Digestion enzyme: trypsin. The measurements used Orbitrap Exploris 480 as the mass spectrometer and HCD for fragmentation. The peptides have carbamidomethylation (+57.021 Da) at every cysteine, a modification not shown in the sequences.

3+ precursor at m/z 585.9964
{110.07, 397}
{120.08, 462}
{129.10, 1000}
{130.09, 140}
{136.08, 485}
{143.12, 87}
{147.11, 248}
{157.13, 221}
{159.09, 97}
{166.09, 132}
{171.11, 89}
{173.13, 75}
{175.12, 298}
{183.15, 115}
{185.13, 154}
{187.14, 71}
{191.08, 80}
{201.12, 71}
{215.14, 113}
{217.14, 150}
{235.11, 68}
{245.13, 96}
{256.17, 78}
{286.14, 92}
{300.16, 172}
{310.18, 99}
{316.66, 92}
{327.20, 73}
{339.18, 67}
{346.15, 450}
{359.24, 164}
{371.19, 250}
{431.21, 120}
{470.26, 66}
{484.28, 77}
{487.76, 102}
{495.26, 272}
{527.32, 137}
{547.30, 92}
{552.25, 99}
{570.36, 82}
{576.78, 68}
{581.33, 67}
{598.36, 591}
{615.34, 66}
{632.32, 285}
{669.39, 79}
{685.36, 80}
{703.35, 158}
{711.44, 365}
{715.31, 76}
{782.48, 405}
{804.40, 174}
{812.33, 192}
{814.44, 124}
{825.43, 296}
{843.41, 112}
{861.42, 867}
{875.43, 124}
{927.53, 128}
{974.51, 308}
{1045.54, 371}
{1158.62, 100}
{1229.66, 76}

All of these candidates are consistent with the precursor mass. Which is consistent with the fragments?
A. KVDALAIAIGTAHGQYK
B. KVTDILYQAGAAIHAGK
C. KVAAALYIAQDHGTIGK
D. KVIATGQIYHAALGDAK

Answer: A
Count of matched b and y ions: 19 for A, 2 for B, 2 for C and 3 for D.

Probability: 0.99
Peak assignments: y1 (147.11); y2 (310.18); y4 (495.26); y5 (632.32); y5 2+ (316.66); y6 (703.35); y7 (804.40); y8 (861.42); y8 2+ (431.21); y9 (974.51); y9 2+ (487.76); y10 (1045.54); y11 (1158.62); y12 (1229.66); y16 2+ (814.44); b5 (527.32); b6 (598.36); b7 (711.44); b8 (782.48); y1-H2O (129.10); y1-NH3 (130.09); y8-H2O (843.41); b6-NH3 (581.33); a6 (570.36); internal IG-CO (143.12); internal AL-CO (157.13); internal IG (171.11); internal AL (185.13); internal ALA (256.17); internal VDA (286.14); internal DAL (300.16); internal DALA (371.19); H immonium (110.07); Y immonium (136.08)